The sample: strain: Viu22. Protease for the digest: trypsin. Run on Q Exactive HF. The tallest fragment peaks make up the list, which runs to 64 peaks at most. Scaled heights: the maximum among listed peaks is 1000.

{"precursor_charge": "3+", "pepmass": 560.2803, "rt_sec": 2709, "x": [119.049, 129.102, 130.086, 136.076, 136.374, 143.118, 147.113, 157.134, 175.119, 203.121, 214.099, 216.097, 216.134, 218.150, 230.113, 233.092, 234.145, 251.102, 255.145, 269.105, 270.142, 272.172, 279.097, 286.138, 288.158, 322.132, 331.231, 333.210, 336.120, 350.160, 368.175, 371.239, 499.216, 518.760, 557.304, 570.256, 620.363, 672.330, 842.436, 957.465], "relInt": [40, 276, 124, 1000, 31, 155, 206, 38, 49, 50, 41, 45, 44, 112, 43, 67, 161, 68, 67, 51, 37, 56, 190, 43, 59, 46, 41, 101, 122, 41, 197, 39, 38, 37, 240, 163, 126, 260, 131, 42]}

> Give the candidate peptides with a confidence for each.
{"MVHMAPYTQSSIVSK": 0.99}

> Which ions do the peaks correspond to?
[(147.113, "y1"), (234.145, "y2"), (333.210, "y3"), (620.363, "y6"), (368.175, "b3"), (499.216, "b4"), (570.256, "b5"), (129.102, "y1-H2O"), (130.086, "y1-NH3"), (216.134, "y2-H2O"), (350.160, "b3-H2O"), (203.121, "a2"), (216.097, "internal QS"), (230.113, "internal TQ"), (269.105, "internal HM"), (288.158, "internal SSI"), (136.076, "imm(Y)")]
Likely also present: YDGIDGEVPR (2+, m/z 560.77): y1 175.119, y2 272.172, b2 279.097, b3 336.120, y3 371.239, y5 557.304, y6 672.330, y8 842.436, y9 957.465